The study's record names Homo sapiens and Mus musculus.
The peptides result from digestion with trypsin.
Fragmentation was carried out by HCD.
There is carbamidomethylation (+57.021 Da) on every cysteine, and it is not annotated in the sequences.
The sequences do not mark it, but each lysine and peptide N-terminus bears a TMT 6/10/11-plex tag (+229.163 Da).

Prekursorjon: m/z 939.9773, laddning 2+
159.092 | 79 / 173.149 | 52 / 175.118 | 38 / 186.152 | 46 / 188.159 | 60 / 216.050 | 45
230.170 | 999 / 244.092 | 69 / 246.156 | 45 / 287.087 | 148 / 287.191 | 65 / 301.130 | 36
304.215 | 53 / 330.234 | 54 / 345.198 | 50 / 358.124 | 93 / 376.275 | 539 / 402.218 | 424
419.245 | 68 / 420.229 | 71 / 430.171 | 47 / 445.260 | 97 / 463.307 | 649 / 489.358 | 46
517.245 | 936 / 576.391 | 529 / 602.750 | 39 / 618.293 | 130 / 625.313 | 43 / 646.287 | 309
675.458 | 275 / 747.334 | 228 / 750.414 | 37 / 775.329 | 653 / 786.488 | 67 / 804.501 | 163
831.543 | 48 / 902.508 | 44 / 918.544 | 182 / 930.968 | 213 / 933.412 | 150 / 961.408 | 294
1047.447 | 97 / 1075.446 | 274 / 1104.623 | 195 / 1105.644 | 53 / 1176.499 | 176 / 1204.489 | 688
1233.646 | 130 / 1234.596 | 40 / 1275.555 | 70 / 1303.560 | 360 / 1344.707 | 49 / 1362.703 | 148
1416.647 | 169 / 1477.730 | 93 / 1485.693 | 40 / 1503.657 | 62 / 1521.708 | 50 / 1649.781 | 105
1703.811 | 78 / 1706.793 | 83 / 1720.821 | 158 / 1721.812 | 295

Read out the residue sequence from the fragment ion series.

For precursor m/z 939.9773 and charge 2+: neutral mass 1877.940 Da.

y series (read from the C-terminus; start 19.018, water plus a proton):
y1 376.275: +357.257 = K(+229.16)
y2 463.307: +87.032 = S
y3 576.391: +113.084 = L/I
y4 675.458: +99.067 = V
y5 804.501: +129.043 = E
y6 918.544: +114.043 = N
y7 1104.623: +186.079 = W
y9 1362.703: +258.080 = a gap consistent with E + E
y10 1477.730: +115.027 = D
How far from the last y ion to MH+? 401.22 = maybe D + G, after taking off the terminal +229.16; order not shown

b series, N-terminal residue first, counted from a proton (1.007):
b1 287.191: +286.184 = G with the terminal +229.16
b2 402.218: +115.027 = D
b3 517.245: +115.027 = D
b4 646.287: +129.042 = E
b5 775.329: +129.042 = E
b6 961.408: +186.079 = W
b7 1075.446: +114.038 = N
b8 1204.489: +129.043 = E
b9 1303.560: +99.071 = V
b10 1416.647: +113.087 = L/I
The whole peptide (MH+ - H2O) lies 444.29 above the last b ion, matching maybe K(+229.16) + S; order not shown

The matched peptide is GDDEEWNEVLSK, calculated mass 1877.941 Da. Telling L from I takes more than these masses.

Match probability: 0.99
Peak identities: {"159.092": "imm(W)", "230.170": "cleaved tag", "244.092": "int(NE)", "287.191": "b1", "301.130": "int(WN)", "376.275": "y1", "402.218": "b2", "430.171": "int(EWN)", "463.307": "y2", "517.245": "b3", "576.391": "y3", "618.293": "a4", "646.287": "b4", "675.458": "y4", "747.334": "a5", "775.329": "b5", "786.488": "y5-H2O", "804.501": "y5", "918.544": "y6", "930.968": "p-H2O^2", "933.412": "a6", "961.408": "b6", "1075.446": "b7", "1104.623": "y7", "1176.499": "a8", "1204.489": "b8", "1303.560": "b9", "1344.707": "y9-H2O", "1362.703": "y9", "1416.647": "b10", "1477.730": "y10"}